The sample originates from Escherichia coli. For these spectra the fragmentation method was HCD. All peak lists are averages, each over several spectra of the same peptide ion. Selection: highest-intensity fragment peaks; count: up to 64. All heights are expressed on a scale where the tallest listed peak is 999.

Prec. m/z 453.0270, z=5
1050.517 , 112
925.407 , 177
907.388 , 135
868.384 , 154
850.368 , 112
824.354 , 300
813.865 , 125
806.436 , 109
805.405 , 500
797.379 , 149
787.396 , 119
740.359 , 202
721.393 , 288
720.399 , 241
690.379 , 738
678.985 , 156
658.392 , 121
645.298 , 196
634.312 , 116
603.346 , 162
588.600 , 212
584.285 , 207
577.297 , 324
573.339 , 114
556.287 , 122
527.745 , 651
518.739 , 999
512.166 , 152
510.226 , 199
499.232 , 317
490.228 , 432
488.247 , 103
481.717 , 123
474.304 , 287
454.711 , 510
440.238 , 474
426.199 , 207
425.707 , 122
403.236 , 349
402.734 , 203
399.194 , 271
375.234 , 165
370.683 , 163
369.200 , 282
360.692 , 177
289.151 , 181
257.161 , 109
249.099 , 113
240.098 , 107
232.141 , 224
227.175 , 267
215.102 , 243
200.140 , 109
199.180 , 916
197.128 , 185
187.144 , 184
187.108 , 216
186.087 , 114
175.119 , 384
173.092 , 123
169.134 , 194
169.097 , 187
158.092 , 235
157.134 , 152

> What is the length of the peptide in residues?
Peptide length = 19 residues.

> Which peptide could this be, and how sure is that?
{"LLTGIHNEDTIEQY(cam)HAHGR": "99%"}

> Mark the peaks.
m/z 175.119: y1
m/z 232.141: y2
m/z 369.200: y3
m/z 440.238: y4
m/z 577.297: y5
m/z 289.151: y5++
m/z 797.379: y6
m/z 399.194: y6++
m/z 527.745: y8++
m/z 584.285: y9++
m/z 813.865: y13++
m/z 588.600: y14+++
m/z 645.298: y16+++
m/z 678.985: y17+++
m/z 227.175: b2
m/z 158.092: y1-NH3
m/z 454.711: y7-NH3++
m/z 518.739: y8-H2O++
m/z 488.247: b9-H2O++
m/z 199.180: a2